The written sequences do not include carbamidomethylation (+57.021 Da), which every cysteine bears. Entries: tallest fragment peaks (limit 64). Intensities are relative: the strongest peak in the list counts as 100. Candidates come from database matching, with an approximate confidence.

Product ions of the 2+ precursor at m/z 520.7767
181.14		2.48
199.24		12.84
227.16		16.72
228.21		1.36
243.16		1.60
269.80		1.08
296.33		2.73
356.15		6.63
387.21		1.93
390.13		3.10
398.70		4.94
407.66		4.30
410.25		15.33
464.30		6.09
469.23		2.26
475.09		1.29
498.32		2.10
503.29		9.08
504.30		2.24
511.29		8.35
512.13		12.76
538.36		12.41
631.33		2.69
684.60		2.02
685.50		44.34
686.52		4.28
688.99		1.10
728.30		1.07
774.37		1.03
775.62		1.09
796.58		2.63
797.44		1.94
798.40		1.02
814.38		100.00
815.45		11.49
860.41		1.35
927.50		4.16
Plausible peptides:
* LLEFQNDR(+6.02): firm, 99%
Monoisotopic mass: 1039.5394 Da
Precursor error: -0.5 ppm
Matched intensity: 85%
Bonds covered: 7 of 7
Stretches of unproven order: none
Explained peaks: 181.14 = y1; 199.24 = a2; 227.16 = b2; 296.33 = y2; 356.15 = b3; 398.70 = y6-H2O^2; 407.66 = y6^2; 410.25 = y3; 464.30 = y7^2; 503.29 = b4; 504.30 = b4 isotope; 538.36 = y4; 631.33 = b5; 685.50 = y5; 686.52 = y5 isotope; 814.38 = y6; 815.45 = y6 isotope; 860.41 = b7; 927.50 = y7

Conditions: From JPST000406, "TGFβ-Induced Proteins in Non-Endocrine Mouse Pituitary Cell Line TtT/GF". Organism: Mus musculus. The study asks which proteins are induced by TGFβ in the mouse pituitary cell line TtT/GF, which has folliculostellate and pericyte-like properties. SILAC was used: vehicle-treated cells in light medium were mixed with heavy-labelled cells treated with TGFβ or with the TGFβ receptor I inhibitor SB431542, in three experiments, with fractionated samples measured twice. Conditions of this sample: strain: TtT/GF; material: cultured cells; silac mix: vehicle (light) and SB431542 TGFβ receptor I inhibitor (heavy); fraction: fraction 4. The proteins had been digested by trypsin. Instrument = LTQ Orbitrap. Fragment tolerance: 0.5 m/z.